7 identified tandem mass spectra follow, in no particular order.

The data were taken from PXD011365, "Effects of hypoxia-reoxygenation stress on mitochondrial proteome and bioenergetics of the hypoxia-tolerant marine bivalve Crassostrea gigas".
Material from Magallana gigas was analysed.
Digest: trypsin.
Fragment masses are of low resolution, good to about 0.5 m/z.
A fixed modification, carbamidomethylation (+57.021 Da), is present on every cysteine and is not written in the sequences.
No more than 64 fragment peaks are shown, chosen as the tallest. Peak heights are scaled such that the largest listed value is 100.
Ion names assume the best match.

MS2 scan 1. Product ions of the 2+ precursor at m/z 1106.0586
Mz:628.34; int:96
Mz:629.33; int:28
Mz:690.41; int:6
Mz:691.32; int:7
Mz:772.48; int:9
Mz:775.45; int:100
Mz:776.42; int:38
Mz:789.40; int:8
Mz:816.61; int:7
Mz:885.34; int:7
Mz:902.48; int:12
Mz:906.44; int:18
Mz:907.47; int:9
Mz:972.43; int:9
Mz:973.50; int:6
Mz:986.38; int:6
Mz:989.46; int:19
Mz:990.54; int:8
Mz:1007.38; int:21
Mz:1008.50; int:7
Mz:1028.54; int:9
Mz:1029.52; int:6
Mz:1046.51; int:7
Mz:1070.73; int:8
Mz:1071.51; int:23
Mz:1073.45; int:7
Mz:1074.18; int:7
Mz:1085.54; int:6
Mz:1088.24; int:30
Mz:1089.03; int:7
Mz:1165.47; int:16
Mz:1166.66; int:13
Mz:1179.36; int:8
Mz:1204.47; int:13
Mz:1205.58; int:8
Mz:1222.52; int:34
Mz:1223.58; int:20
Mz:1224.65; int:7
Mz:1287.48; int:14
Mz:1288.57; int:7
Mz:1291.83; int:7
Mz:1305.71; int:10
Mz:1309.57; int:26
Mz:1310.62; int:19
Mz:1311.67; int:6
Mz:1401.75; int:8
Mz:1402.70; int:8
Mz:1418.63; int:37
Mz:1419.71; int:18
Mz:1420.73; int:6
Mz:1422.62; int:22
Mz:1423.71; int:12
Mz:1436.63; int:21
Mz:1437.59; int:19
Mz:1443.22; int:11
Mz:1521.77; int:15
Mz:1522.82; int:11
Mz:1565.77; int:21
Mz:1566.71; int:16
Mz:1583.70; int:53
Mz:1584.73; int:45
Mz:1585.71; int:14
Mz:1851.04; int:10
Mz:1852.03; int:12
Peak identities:
ion	m/z
y6+	628.34
y7+ +F	775.45
y8+ +M	906.44
y9+ +T	1007.38
y11+ +GT	1165.47
y12+ +G	1222.52
y13+ +S	1309.57
y14+ +L	1422.62
y15+ +V	1521.77
b6+	690.41
b7+ +V	789.40
b8+ +L	902.48
b9+ +S	989.46
b10+ +G	1046.51
b13+ +GTT	1305.71
b14+ +M	1436.63
b15+ +F	1583.70
b8-NH3+	885.34
b9-NH3+	972.43
b10-H2O+	1028.54
b11-H2O+	1085.54
b14-H2O+	1418.63
b15-H2O+	1565.77
b12+ or y12-H2O+	1204.47
y6+ iso1	629.33
y7+ iso1	776.42
y8+ iso1	907.47
b9-NH3+ iso1	973.50
b9+ iso1	990.54
y9+ iso1	1008.50
y11+ iso1	1166.66
y12+ iso1	1223.58
y13+ iso1	1310.62
b14-H2O+ iso1	1419.71
y14+ iso1	1423.71
b14+ iso1	1437.59
y15+ iso1	1522.82
b15+ iso1	1584.73
Proposed sequence: DLYANIVLSGGTTMFPGIADR
P(correct): 0.99

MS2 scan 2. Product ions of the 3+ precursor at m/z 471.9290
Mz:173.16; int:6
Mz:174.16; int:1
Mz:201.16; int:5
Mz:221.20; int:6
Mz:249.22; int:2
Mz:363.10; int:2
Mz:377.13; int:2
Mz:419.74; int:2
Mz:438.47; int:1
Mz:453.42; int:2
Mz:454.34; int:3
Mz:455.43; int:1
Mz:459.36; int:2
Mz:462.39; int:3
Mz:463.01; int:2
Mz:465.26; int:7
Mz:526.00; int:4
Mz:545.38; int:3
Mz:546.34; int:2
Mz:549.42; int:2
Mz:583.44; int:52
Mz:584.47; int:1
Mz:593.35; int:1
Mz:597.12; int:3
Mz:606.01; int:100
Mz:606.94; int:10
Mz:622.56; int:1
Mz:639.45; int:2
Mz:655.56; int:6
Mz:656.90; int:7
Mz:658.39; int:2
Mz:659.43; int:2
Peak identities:
ion	m/z
y9++	526.00
y10++ +D	583.44
y11++ +F	656.90
b2+ +TF	249.22
b5-H2O+	545.38
b6-H2O+	658.39
a2+	221.20
Proposed sequence: TFDAQIVILEHK
P(correct): 0.90

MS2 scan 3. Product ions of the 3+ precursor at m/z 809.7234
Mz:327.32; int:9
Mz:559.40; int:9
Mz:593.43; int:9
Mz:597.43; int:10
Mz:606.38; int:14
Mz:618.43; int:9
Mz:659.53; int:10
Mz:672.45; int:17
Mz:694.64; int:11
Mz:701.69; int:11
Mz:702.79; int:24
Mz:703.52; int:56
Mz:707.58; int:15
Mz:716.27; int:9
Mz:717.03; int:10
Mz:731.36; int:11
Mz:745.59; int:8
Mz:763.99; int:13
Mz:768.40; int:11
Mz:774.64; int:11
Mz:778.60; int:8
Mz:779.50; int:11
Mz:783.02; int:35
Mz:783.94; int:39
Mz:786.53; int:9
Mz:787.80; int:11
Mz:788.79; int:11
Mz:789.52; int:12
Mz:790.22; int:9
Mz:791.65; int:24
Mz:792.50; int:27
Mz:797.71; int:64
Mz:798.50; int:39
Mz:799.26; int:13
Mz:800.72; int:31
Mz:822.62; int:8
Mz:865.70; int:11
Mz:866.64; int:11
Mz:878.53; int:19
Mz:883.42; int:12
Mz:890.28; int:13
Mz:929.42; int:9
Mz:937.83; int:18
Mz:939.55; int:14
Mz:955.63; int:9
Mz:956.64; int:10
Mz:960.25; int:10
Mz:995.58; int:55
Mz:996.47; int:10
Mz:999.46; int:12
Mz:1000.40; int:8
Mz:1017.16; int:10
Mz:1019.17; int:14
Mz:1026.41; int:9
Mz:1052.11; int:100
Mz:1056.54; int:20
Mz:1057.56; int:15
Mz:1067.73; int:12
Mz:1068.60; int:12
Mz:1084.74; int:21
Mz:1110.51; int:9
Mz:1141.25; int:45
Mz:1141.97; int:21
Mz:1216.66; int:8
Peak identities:
ion	m/z
y5+	559.40
y6+ +L	672.45
y9+ +PMV	999.46
y10+ +G	1056.54
y11+ +C	1216.66
y12++ +T	659.53
y13++ +N	716.27
y18++	1026.41
b6+	768.40
b7+ +D	883.42
b9+ +LN	1110.51
b10++ +T	606.38
b15++	878.53
b19++	1084.74
b20++ +I	1141.25
b10-H2O++	597.43
b18-H2O++	1019.17
y9+ iso1	1000.40
y10+ iso1	1057.56
Proposed sequence: M[Oxidation]QTYEVDLNTCGPMVLDALIK
P(correct): 0.90

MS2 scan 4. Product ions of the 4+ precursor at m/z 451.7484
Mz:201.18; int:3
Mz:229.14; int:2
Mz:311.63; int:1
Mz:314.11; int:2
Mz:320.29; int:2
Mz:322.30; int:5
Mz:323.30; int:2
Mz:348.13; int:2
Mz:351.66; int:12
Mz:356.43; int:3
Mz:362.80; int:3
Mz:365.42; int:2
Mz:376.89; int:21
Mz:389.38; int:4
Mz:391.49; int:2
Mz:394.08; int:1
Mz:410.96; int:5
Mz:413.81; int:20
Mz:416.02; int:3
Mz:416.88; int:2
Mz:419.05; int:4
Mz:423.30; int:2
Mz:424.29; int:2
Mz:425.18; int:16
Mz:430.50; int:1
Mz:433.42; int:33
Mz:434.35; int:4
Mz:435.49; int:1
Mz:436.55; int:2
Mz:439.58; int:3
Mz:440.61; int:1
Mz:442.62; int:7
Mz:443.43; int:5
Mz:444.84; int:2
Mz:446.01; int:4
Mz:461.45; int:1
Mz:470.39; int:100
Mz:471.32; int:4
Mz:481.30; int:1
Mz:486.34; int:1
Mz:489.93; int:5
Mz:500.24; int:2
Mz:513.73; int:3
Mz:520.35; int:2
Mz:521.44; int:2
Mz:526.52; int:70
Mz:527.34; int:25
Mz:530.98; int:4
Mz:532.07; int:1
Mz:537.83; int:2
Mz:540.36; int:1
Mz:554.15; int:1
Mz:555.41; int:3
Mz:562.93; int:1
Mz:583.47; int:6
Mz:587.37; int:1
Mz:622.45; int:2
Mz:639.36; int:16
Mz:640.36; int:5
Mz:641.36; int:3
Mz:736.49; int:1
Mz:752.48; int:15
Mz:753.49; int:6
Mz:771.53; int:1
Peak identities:
ion	m/z
y7++	413.81
y8++ +L	470.39
y9+++ +L	351.66
y10++ +I	583.47
b2+ +DL	229.14
b6+	639.36
b7+ +I	752.48
b7++	376.89
b8++ +L	433.42
b9++ +L	489.93
a2+	201.18
b7+ iso1	753.49
Proposed sequence: DLKPANILLDENGHVR
P(correct): 0.99

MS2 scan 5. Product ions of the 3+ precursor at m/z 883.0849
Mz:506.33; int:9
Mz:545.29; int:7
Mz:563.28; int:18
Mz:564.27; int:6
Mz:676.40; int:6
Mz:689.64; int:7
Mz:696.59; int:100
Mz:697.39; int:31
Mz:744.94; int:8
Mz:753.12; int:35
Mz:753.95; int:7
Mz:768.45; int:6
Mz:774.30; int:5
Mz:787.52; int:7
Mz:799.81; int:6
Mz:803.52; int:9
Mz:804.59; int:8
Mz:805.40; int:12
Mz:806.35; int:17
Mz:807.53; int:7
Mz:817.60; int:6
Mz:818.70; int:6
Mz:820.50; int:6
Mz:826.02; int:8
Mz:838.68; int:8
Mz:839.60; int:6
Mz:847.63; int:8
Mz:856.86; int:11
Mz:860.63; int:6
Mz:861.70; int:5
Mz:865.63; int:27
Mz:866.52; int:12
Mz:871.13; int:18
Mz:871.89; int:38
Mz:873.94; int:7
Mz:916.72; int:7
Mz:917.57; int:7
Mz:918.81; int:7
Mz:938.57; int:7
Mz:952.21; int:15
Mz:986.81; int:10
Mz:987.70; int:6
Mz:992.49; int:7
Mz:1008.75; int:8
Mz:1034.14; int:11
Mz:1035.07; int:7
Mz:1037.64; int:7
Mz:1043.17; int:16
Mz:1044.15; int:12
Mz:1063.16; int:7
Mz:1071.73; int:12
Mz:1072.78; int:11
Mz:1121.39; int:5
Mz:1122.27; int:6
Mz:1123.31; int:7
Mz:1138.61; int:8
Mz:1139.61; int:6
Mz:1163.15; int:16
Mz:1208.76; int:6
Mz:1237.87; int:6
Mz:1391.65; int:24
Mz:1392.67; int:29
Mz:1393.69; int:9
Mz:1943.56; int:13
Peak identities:
ion	m/z
y4+	506.33
y5+ +G	563.28
y6+ +L	676.40
y7+ +E	805.40
y9+ +TM	1037.64
y10+ +T	1138.61
b15++	806.35
b16++ +T	856.86
b18++ +ME	986.81
b19++ +L	1043.17
b20++ +G	1071.73
b21++ +T	1122.27
y5-H2O+	545.29
y7-H2O+	787.52
b16-H2O++	847.63
b19-H2O++	1034.14
y5+ iso1	564.27
y10+ iso1	1139.61
Proposed sequence: EAFNLFDKDGDGSITTMELGTVMR
P(correct): 0.90

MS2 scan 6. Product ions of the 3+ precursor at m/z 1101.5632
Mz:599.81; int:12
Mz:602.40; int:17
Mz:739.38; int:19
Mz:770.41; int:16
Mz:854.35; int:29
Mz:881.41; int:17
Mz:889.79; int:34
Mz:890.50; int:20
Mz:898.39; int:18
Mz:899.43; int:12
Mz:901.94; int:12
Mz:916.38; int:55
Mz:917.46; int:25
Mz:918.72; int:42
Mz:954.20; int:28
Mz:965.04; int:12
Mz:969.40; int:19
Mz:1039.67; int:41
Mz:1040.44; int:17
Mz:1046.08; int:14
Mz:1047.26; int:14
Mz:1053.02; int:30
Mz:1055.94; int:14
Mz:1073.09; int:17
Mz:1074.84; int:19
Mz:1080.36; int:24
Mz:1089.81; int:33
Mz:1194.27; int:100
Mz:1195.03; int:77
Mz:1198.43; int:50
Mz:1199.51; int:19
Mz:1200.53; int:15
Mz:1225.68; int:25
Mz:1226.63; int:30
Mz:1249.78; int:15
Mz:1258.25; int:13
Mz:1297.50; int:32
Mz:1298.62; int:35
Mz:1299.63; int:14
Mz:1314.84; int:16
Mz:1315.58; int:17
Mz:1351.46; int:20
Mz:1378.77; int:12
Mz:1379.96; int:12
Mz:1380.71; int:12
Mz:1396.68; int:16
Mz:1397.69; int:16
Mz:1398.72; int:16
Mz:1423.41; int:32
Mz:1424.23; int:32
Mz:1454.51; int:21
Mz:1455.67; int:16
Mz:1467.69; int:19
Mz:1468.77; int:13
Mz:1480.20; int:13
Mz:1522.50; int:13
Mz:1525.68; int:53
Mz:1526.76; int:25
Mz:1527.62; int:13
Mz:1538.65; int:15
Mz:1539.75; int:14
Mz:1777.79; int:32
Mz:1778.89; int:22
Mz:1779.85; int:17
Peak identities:
ion	m/z
y6+	602.40
y7+ +H	739.38
y8+ +D	854.35
y9+ +D	969.40
y11+ +TQ	1198.43
y11++	599.81
y12+ +V	1297.50
y13+ +V	1396.68
y14+ +A	1467.69
y15+ +A	1538.65
y18+ +PAA	1777.79
y18++	889.79
y22++	1039.67
y25++ +PLV	1194.27
y26++ +Q	1258.25
y27++ +L	1314.84
y30++ +NSE	1480.20
b8+	916.38
b14+	1454.51
b15+ +A	1525.68
b19++	918.72
b20++ +A	954.20
b27++	1351.46
b28++ +G	1379.96
b29++ +S	1423.41
b31++ +PT	1522.50
b8-H2O+	898.39
b22++ or b32+++	1053.02
b8-H2O+ iso1	899.43
b8+ iso1	917.46
y11+ iso1	1199.51
y13+ iso1	1397.69
b14+ iso1	1455.67
y14+ iso1	1468.77
b15+ iso1	1526.76
y15+ iso1	1539.75
y18+ iso1	1778.89
Proposed sequence: KTDNSELQPLVSAAAPAAAAVVTQDDHGSPTIK
P(correct): 0.99

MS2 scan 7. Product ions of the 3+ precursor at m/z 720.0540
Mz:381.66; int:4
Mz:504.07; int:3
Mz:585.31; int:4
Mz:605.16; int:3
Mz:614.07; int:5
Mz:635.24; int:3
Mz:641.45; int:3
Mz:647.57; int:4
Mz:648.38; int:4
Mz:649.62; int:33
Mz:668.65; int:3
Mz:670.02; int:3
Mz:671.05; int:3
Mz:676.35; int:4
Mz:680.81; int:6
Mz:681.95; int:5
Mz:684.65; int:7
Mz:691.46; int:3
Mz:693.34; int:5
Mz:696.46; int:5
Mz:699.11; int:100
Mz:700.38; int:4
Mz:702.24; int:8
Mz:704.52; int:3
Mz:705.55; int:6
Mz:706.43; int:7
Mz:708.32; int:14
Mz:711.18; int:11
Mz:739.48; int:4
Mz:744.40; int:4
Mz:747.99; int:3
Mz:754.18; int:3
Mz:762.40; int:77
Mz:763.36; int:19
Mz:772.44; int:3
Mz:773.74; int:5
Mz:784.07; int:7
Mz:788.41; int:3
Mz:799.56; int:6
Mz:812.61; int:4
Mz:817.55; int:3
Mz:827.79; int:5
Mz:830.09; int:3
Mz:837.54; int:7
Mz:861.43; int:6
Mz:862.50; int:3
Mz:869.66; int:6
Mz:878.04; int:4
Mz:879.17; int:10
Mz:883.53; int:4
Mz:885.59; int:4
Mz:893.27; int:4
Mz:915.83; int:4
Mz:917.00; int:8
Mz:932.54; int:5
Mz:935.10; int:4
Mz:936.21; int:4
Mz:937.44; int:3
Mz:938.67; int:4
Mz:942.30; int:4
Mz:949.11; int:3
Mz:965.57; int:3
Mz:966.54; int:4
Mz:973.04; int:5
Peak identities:
ion	m/z
y6+	762.40
y7+ +V	861.43
y8+ +A	932.54
b6+	585.31
b13++	649.62
b14++ +V	699.11
y6+ iso1	763.36
y7+ iso1	862.50
Proposed sequence: GDLSVLKPTLMAAVPMIMDR
P(correct): 0.90